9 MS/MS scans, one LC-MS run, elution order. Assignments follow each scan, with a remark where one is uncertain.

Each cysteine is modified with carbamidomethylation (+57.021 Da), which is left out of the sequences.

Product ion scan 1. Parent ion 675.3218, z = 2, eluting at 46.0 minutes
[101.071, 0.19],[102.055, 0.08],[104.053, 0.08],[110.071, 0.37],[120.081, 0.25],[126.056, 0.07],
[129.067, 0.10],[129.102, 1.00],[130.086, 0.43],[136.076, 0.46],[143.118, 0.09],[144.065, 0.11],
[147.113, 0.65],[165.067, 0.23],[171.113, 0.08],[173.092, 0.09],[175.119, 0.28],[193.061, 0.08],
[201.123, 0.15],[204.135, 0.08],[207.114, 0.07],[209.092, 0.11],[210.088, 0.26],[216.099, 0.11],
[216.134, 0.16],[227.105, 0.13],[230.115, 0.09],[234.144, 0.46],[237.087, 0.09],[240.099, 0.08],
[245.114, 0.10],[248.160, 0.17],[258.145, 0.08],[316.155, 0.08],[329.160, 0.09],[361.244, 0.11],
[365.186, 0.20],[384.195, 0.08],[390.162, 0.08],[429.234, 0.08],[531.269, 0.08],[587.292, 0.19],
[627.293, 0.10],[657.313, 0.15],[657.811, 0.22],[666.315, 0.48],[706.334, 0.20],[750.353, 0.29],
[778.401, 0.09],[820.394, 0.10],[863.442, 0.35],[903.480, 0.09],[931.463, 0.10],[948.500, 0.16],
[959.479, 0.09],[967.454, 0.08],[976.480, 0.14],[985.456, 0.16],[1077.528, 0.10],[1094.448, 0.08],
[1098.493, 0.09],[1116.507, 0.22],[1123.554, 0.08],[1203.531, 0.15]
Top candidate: (ac)-ETEGLRQEMSK
Assignment confidence: weak
Annotated peaks: 101.071 [immonium Q] | 102.055 [immonium E] | 104.053 [immonium M] | 129.102 [y1-H2O] | 130.086 [y1-NH3] | 144.065 [a1] | 147.113 [y1] | 216.134 [y2-H2O] | 234.144 [y2] | 245.114 [a2] | 365.186 [y3] | 666.315 [p-H2O 2+] | 778.401 [y6] | 931.463 [y8-NH3] | 948.500 [y8] | 967.454 [b8-H2O] | 985.456 [b8] | 1077.528 [y9] | 1098.493 [b9-H2O] | 1116.507 [b9] | 1203.531 [b10]

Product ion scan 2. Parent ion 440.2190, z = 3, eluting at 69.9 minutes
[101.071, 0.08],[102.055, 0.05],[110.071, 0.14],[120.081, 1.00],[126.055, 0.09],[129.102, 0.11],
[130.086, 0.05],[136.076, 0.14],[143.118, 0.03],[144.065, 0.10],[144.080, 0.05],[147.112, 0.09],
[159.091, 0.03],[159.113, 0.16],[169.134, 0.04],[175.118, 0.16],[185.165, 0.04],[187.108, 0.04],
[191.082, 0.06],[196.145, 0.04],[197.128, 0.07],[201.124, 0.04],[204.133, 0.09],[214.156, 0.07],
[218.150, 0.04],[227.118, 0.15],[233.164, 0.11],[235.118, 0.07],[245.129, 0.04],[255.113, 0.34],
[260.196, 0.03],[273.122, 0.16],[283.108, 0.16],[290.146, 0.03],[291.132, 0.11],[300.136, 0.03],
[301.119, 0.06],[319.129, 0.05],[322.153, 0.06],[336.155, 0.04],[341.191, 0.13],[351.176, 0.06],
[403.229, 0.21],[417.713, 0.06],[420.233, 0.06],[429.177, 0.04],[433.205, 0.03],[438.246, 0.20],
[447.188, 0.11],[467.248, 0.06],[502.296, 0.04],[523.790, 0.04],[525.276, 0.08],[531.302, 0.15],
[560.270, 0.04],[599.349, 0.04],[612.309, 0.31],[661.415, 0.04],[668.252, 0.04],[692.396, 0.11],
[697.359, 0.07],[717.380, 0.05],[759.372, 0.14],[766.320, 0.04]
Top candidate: (ac)-EFQLFSSPHGK
Assignment confidence: moderate
Annotated peaks: 101.071 [immonium Q] | 102.055 [immonium E] | 110.071 [immonium H] | 120.081 [immonium F] | 129.102 [y1-H2O] | 130.086 [y1-NH3] | 144.065 [a1] | 147.112 [y1] | 187.108 [y2-NH3] | 204.133 [y2] | 235.118 [int. PH] | 291.132 [a2] | 301.119 [b2-H2O] | 319.129 [b2] | 322.153 [int. SPH] | 341.191 [y3] | 420.233 [y4-H2O] | 429.177 [b3-H2O] | 438.246 [y4] | 447.188 [b3] | 525.276 [y5] | 560.270 [b4] | 612.309 [y6] | 759.372 [y7]

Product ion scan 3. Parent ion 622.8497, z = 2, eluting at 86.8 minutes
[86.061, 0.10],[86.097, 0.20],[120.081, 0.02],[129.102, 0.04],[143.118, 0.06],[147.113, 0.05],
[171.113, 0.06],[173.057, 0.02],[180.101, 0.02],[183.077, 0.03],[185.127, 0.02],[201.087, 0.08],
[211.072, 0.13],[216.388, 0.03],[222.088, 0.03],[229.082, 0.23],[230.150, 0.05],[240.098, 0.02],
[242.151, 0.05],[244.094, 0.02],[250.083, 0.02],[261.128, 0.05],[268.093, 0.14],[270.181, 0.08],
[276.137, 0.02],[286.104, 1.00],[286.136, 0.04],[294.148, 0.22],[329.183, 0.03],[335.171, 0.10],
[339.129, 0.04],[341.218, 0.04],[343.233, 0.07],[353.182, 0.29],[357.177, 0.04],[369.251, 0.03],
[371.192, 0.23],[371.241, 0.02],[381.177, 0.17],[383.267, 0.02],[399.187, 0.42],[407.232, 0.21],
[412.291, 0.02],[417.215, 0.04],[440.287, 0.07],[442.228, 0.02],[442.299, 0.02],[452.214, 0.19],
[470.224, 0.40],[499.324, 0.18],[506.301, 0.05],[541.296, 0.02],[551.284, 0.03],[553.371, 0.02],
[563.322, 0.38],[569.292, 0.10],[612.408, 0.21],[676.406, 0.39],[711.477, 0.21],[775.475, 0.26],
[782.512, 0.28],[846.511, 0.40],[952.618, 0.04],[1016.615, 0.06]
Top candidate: (ac)-ADGLAVIGVLM(ox)K
Assignment confidence: moderate
Annotated peaks: 86.061 [a1] | 86.097 [immonium L/I] | 129.102 [y1-H2O] | 143.118 [int. GL-CO] | 147.113 [y1] | 171.113 [int. GL] | 173.057 [int. DG] | 185.127 [int. LA] | 201.087 [a2] | 211.072 [b2-H2O] | 229.082 [b2] | 230.150 [y2-CH4SO] | 242.151 [int. GLA] | 261.128 [int. LM(ox)] | 268.093 [b3-H2O] | 270.181 [int. VIG] | 276.137 [y2-H2O] | 286.104 [b3] | 294.148 [y2] | 341.218 [int. GLAV] | 343.233 [y3-CH4SO] | 357.177 [int. DGLA] | 369.251 [int. VIGV] | 371.192 [a4] | 381.177 [b4-H2O] | 383.267 [int. IGVL] | 399.187 [b4] | 407.232 [y3] | 417.215 [int. GVLM(ox)] | 442.228 [a5] | 442.299 [y4-CH4SO] | 452.214 [b5-H2O] | 470.224 [b5] | 499.324 [y5-CH4SO] | 506.301 [y4] | 541.296 [a6] | 551.284 [b6-H2O] | 563.322 [y5] | 569.292 [b6] | 612.408 [y6-CH4SO] | 676.406 [y6] | 711.477 [y7-CH4SO] | 775.475 [y7] | 782.512 [y8-CH4SO] | 846.511 [y8] | 952.618 [y10-CH4SO] | 1016.615 [y10]

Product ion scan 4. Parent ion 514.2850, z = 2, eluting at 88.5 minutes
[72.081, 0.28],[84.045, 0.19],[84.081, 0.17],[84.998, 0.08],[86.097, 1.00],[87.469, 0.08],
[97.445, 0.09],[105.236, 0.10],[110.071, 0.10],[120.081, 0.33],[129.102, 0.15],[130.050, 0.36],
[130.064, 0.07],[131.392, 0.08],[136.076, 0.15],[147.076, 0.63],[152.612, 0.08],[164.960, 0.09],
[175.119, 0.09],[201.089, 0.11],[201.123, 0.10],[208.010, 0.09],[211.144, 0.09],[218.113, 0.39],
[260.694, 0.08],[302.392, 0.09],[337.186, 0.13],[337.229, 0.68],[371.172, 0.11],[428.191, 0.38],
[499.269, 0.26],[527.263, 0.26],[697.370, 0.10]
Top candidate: (+26)-LACGVIGIAQ
Assignment confidence: strong
Annotated peaks: 72.081 [immonium V] | 84.045 [immonium Q-NH3] | 86.097 [immonium L/I] | 130.050 [y1-NH3] | 147.076 [y1] | 201.089 [y2-NH3] | 211.144 [b2] | 218.113 [y2] | 371.172 [b3] | 428.191 [b4] | 499.269 [a5] | 527.263 [b5] | 697.370 [b7]

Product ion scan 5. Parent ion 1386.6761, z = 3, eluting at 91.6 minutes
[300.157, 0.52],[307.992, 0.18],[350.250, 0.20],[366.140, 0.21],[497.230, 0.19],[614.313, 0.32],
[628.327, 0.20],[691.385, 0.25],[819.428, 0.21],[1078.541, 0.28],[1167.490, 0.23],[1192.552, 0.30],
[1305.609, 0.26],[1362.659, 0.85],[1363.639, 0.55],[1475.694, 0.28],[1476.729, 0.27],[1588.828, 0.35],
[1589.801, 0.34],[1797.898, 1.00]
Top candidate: IADISQVYTQNAEM(ox)RPLGCCMILIGIDEEQGPQVYK with an M+2 precursor
Assignment confidence: very weak
Runners-up: IADISQVYTQNAEMRPLGCCM(ox)ILIGIDEEQGPQVYK with an M+2 precursor, very weak
Annotated peaks, taking the likeliest candidate: 300.157 [b3] | 628.327 [b6] | 691.385 [y6] | 819.428 [y7] | 1192.552 [y10] | 1305.609 [y11] | 1362.659 [y12] | 1588.828 [y14]

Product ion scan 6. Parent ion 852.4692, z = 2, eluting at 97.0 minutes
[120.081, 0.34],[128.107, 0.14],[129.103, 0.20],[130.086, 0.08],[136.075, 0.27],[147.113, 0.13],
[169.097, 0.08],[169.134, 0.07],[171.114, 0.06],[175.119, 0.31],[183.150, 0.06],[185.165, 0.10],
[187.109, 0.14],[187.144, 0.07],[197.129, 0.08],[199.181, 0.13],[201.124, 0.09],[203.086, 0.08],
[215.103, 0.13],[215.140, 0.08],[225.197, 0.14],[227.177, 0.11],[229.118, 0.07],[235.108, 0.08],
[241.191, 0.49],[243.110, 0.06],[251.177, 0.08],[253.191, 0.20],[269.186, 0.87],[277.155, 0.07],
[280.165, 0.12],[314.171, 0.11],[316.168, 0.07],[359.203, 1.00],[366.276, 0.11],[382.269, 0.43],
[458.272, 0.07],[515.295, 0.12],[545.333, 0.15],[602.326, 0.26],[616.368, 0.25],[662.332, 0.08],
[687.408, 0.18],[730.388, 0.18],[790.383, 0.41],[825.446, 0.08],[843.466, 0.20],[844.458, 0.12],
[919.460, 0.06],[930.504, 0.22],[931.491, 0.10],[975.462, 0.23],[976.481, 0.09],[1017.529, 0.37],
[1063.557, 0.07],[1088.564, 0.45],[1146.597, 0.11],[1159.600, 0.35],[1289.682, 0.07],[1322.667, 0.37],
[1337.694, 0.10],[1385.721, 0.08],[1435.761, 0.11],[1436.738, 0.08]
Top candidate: (ac)-LLIYAASSLQSGVPSR
Assignment confidence: strong
Annotated peaks: 128.107 [a1] | 136.075 [immonium Y] | 169.134 [int. VP-CO] | 175.119 [y1] | 197.129 [int. VP] | 199.181 [int. LI-CO] | 201.124 [int. SL] | 227.177 [int. LI] | 235.108 [int. YA] | 241.191 [a2] | 251.177 [b2-H2O] | 269.186 [b2] | 277.155 [int. IY] | 359.203 [y3] | 382.269 [b3] | 458.272 [y4] | 515.295 [y5] | 545.333 [b4] | 602.326 [y6] | 616.368 [b5] | 687.408 [b6] | 730.388 [y7] | 843.466 [y8] | 930.504 [y9] | 1017.529 [y10] | 1088.564 [y11] | 1159.600 [y12] | 1322.667 [y13] | 1435.761 [y14]

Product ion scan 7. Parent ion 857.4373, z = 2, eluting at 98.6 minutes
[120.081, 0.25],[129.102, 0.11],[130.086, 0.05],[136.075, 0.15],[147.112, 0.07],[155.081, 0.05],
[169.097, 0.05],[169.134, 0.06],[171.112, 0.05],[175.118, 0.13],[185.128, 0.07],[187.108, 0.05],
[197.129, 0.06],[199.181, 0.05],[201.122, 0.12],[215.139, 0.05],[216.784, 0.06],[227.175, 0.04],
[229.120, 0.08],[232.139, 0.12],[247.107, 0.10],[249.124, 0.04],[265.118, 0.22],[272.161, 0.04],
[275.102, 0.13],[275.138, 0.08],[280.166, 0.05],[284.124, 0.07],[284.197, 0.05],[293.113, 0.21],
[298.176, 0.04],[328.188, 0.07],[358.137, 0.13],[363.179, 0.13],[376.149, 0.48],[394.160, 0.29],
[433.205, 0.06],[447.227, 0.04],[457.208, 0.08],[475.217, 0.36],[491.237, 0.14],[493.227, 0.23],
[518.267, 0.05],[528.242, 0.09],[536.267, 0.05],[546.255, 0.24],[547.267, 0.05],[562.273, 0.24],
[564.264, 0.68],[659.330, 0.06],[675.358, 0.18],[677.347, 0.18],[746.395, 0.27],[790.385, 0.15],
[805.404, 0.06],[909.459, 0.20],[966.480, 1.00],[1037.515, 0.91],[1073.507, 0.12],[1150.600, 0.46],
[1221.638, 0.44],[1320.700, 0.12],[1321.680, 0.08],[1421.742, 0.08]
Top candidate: (ac)-SYTVAIAGYALAQMGR
Assignment confidence: strong
Annotated peaks: 136.075 [immonium Y] | 171.112 [int. VA] | 175.118 [y1] | 185.128 [int. AI] | 201.122 [int. TV] | 232.139 [y2] | 265.118 [a2] | 272.161 [int. TVA] | 275.102 [b2-H2O] | 284.197 [int. VAI] | 293.113 [b2] | 363.179 [y3] | 376.149 [b3-H2O] | 394.160 [b3] | 475.217 [b4-H2O] | 491.237 [y4] | 493.227 [b4] | 536.267 [a5] | 546.255 [b5-H2O] | 562.273 [y5] | 564.264 [b5] | 675.358 [y6] | 677.347 [b6] | 746.395 [y7] | 805.404 [b8] | 909.459 [y8] | 966.480 [y9] | 1037.515 [y10] | 1150.600 [y11] | 1221.638 [y12] | 1320.700 [y13] | 1421.742 [y14]

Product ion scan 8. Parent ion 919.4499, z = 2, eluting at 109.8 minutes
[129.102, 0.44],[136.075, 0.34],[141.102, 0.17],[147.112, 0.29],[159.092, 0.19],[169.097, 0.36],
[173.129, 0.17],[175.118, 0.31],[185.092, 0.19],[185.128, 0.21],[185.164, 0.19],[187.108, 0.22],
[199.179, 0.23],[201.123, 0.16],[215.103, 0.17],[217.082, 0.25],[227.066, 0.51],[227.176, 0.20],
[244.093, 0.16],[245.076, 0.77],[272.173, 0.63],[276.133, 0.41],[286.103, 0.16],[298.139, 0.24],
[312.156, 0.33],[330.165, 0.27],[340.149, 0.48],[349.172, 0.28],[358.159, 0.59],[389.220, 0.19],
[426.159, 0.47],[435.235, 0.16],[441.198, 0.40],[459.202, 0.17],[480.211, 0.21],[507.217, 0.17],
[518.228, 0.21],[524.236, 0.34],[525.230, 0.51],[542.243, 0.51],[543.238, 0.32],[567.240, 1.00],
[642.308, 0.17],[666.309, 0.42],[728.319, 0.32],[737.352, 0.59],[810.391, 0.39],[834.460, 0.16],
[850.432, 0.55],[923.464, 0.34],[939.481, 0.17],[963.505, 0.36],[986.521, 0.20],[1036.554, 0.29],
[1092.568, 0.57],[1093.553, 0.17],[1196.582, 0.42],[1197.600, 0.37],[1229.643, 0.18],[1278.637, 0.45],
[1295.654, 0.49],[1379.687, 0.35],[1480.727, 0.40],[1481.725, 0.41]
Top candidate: (ac)-DSITTWEILAVSMSDK
Assignment confidence: strong
Annotated peaks: 129.102 [y1-H2O] | 147.112 [y1] | 159.092 [immonium W] | 169.097 [int. VS-H2O] | 173.129 [int. SI-CO] | 185.128 [int. LA] | 187.108 [int. VS] | 199.179 [int. IL-CO] | 201.123 [int. SI] | 217.082 [a2] | 227.066 [b2-H2O] | 227.176 [int. IL] | 245.076 [b2] | 330.165 [a3] | 340.149 [b3-H2O] | 349.172 [y3] | 358.159 [b3] | 441.198 [b4-H2O] | 459.202 [b4] | 480.211 [y4] | 542.243 [b5-H2O] | 567.240 [y5] | 666.309 [y6] | 728.319 [b6-H2O] | 737.352 [y7] | 850.432 [y8] | 963.505 [y9] | 1092.568 [y10] | 1278.637 [y11] | 1379.687 [y12] | 1480.727 [y13] | 1481.725 [y13 isotope]

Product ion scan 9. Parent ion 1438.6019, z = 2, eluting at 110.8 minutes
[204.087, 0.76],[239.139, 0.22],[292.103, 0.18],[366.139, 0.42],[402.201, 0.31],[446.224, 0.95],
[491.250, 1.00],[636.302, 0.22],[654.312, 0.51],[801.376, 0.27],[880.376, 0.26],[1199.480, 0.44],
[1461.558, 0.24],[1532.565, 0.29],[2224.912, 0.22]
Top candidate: (ac)-LTYAYFAGGDAGDAFDGFDFGDDPSDK
Assignment confidence: weak
Annotated peaks: 239.139 [b2-H2O] | 402.201 [b3-H2O] | 446.224 [y4] | 491.250 [b4] | 636.302 [b5-H2O] | 654.312 [b5] | 801.376 [b6] | 880.376 [y8] | 1199.480 [y11] | 1461.558 [y13]

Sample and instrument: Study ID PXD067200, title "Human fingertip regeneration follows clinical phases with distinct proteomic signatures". The sample was sourced from Homo sapiens. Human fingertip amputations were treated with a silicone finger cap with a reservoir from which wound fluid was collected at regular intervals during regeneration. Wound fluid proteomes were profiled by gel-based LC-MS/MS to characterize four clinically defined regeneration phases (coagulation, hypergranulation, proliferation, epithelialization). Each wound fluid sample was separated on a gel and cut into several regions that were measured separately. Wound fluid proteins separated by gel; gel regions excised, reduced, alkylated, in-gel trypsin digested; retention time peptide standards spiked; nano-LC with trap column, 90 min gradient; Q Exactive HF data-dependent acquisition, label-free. The digesting enzyme was trypsin. Instrument for these spectra: Q Exactive HF.